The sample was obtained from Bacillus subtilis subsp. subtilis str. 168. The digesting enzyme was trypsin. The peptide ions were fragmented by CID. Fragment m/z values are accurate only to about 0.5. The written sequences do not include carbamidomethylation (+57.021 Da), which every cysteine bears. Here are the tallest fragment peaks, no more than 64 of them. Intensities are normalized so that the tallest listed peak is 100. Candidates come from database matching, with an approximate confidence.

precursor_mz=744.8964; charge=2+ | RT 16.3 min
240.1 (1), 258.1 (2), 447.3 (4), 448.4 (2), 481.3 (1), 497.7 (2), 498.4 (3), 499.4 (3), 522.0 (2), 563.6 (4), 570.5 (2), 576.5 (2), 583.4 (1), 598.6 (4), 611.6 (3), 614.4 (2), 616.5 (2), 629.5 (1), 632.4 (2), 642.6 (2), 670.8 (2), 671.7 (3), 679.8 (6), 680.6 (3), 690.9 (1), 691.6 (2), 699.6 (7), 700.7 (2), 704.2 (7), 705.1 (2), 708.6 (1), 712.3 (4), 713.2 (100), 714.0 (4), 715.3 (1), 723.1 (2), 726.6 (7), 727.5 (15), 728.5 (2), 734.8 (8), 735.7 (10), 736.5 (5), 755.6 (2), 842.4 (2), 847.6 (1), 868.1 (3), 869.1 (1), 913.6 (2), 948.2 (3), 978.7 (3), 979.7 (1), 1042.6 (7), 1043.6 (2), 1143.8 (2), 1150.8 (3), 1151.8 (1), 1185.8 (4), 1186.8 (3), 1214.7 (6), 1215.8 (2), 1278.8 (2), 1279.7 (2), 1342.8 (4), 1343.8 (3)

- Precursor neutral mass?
  Multiplying (m/z − 1.00728) by 2 gives a neutral mass of 1487.778 Da.

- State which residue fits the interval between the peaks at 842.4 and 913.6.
  They sit 71.2 apart, and that matches alanine (A) (residue mass 71.0).

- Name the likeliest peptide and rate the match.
  M[Oxidation]RPLQISAETAQK - 99%

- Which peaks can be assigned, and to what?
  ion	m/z
y4	447.3
y11	1185.8
b5	642.6
b6 +I	755.6
b7 +S	842.4
b8 +A	913.6
b9 +E	1042.6
b11 +TA	1214.7
b12 +Q	1342.8
a6	727.5
precursor-H2O²⁺	735.7
b9 13C	1043.6
b11 13C	1215.8
b12 13C	1343.8

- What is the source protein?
  Uncharacterized protein YycC (yycC, P37481), residues 1 to 13.